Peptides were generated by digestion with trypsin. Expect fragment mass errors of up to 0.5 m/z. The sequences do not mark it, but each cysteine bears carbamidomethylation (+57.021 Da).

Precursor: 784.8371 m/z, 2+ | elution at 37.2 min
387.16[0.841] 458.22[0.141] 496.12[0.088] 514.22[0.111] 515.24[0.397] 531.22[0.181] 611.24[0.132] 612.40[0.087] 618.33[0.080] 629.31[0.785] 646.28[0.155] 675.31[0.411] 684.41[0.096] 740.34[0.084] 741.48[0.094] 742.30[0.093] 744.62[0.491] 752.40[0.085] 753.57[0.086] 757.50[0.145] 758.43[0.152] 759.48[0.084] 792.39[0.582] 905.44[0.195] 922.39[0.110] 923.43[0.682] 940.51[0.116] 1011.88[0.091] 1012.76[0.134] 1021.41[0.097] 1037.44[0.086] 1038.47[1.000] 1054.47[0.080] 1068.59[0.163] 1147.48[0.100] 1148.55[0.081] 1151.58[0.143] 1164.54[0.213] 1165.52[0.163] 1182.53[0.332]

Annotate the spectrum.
{"387.16": "y3+ +PDR", "458.22": "y4+ +A", "515.24": "y5+ +G", "629.31": "y6+ +N", "923.43": "y8+ +M[Oxidation]F", "1038.47": "y9+ +D", "1151.58": "y10+ +L", "531.22": "b5+", "646.28": "b6+ +D", "940.51": "b8+ +M[Oxidation]F", "1054.47": "b9+ +N", "1182.53": "b11+ +GA", "611.24": "y6-H2O+", "905.44": "y8-H2O+", "1021.41": "y9-NH3+", "514.22": "b5-NH3+", "922.39": "b8-H2O+", "1037.44": "b9-NH3+", "1164.54": "b11-H2O+", "618.33": "a6+", "1165.52": "b11-H2O+ M+1"}

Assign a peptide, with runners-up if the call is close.
TSDNLDM[Oxidation]FNGAPDR
Probability: 99%

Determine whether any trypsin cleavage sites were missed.
It has none.

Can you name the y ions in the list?
y3, y4, y5, y6, y8, y9 and y10.

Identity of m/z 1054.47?
The peak at m/z 1054.47 belongs to b9+, i.e. the first 9 residues (TSDNLDMFN), charge 1+.